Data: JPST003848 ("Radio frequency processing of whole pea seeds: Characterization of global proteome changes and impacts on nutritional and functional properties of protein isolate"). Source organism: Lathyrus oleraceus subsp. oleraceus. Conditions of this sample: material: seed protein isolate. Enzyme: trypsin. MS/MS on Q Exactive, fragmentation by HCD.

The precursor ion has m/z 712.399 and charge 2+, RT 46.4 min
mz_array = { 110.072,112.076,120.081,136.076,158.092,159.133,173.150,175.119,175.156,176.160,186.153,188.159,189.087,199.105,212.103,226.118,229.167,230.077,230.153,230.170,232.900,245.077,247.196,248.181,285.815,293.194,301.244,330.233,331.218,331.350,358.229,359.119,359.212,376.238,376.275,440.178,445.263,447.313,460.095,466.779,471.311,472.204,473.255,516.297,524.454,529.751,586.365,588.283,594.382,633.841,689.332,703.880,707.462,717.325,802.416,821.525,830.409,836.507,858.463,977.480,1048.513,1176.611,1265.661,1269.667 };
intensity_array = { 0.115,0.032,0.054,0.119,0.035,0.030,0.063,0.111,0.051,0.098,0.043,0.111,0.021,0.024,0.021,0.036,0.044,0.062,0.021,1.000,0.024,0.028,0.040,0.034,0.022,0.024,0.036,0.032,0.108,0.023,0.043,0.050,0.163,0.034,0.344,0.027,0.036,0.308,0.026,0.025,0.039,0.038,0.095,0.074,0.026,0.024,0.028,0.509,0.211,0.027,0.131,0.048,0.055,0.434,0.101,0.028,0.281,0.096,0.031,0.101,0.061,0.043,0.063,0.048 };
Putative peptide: (tmt)-ENDEIFAK(tmt)
Match probability: 99%
Modifications: a TMT 6/10/11-plex tag on the N-terminus and a TMT 6/10/11-plex tag on K8; Formula: C58[13C]8H104N12[15N]2O20; Matched intensity: 71%; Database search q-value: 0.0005; Protein's organism: Pisum sativum; Observed mass: 1422.783 Da; Residues whose order the peaks leave open: none
Peak annotations: 120.08 -> imm. F; 230.08 -> ND internal; 230.17 -> whole tag; 245.08 -> DE internal; 331.22 -> a(1); 359.12 -> NDE internal; 359.21 -> b(1); 376.28 -> y(1); 445.26 -> a(2); 447.31 -> y(2); 472.20 -> NDEI internal; 473.26 -> b(2); 588.28 -> b(3); 594.38 -> y(3); 689.33 -> a(4); 703.88 -> precursor-NH3²⁺; 707.46 -> y(4); 717.33 -> b(4); 802.42 -> a(5); 830.41 -> b(5); 836.51 -> y(5); 977.48 -> b(6); 1048.51 -> b(7)